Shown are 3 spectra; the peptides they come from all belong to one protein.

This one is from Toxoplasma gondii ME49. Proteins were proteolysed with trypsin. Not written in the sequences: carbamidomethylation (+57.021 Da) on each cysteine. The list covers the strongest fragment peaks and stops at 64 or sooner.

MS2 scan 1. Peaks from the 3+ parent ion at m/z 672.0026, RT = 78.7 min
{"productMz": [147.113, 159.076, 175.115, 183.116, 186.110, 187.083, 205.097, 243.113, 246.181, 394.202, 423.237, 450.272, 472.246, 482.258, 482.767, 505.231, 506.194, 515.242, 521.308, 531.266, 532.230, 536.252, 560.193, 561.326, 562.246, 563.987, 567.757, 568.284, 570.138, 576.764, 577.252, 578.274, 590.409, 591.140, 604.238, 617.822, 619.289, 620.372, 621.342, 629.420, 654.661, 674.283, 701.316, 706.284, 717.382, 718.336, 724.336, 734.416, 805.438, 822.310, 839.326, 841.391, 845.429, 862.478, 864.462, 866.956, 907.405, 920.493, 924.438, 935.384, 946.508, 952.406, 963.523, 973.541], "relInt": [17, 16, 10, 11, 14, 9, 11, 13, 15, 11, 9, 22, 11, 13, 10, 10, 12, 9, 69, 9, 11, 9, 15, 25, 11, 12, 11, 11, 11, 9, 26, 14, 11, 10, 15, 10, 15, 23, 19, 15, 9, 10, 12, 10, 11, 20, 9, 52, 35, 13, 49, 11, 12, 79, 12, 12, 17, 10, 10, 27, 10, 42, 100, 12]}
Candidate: FGENEFDLVTGANVAGFVK (confidence 99%)
Ions assigned:
mz,ion
147.113,y1
159.076,int(TG)
187.083,b2-H2O
205.097,b2
246.181,y2
450.272,y4
505.231,int(EFDL)
521.308,y5
560.193,b5-NH3
620.372,y6
706.284,b6-H2O
717.382,y7-NH3
734.416,y7
839.326,b7
862.478,y9
935.384,b8-NH3
946.508,y10-NH3
952.406,b8
963.523,y10

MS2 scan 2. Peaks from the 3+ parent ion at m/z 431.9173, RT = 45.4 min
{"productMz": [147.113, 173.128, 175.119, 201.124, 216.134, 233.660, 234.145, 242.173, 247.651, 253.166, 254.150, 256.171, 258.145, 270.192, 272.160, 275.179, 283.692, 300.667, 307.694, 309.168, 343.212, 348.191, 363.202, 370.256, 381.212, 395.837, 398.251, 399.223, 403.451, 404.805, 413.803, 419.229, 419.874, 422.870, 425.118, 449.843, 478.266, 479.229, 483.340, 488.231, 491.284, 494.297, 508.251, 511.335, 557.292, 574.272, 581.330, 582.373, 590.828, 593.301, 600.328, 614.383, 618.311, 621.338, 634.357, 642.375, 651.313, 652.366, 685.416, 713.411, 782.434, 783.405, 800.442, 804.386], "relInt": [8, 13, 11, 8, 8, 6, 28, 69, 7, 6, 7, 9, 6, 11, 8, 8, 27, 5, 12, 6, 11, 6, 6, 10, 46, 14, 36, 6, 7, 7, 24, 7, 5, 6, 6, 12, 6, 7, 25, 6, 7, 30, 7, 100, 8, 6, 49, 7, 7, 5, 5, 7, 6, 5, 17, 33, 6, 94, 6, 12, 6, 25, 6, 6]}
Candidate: LRQIMASIFSK (confidence 99%)
Ions assigned:
mz,ion
147.113,y1
173.128,int(SI-CO)
201.124,int(SI)
216.134,y2-H2O
234.145,y2
247.651,y4^2
253.166,b2-NH3
254.150,int(ASI-H2O)
256.171,b4^2
270.192,b2
272.160,int(ASI)
348.191,int(SIF)
363.202,y3-H2O
370.256,a3
381.212,y3
398.251,b3
419.229,int(ASIF)
483.340,a4
494.297,y4
511.335,b4
581.330,y5
590.828,y10^2
614.383,a5
634.357,y6-H2O
642.375,b5
652.366,y6
685.416,a6
713.411,b6
782.434,b7-H2O
783.405,y7
800.442,b7

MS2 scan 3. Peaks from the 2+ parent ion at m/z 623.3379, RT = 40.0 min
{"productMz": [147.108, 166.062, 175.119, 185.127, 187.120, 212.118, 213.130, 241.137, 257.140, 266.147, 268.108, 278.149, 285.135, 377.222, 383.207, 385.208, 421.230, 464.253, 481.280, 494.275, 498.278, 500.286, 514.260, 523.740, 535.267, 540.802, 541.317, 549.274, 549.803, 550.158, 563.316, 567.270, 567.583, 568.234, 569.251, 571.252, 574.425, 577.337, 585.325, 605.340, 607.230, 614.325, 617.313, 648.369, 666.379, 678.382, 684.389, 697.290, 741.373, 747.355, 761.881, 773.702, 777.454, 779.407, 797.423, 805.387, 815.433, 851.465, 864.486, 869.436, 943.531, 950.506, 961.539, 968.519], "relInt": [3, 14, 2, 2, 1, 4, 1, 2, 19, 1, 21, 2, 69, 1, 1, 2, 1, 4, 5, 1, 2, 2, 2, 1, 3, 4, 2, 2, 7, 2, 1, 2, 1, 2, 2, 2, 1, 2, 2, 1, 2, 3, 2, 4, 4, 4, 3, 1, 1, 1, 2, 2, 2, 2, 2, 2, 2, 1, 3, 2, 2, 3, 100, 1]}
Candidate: FHPSVTLSVMK (confidence 99%)
Ions assigned:
mz,ion
257.140,a2
285.135,b2
377.222,y3
385.208,int(PSVT)
464.253,y4
540.802,y10-H2O^2
549.803,y10^2
577.337,y5
585.325,int(PSVTLS)
678.382,y6
777.454,y7
864.486,y8
943.531,y9-H2O
950.506,b9-H2O
961.539,y9
968.519,b9

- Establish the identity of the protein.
  glutamate dehydrogenase (NADP(+)) (TGME49_293180, A0A125YZM4).

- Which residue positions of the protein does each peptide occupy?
  FHPSVTLSVMK (222-232), LRQIMASIFSK (531-541), FGENEFDLVTGANVAGFVK (549-567).

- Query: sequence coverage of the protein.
  41 of 578 residues covered (7%).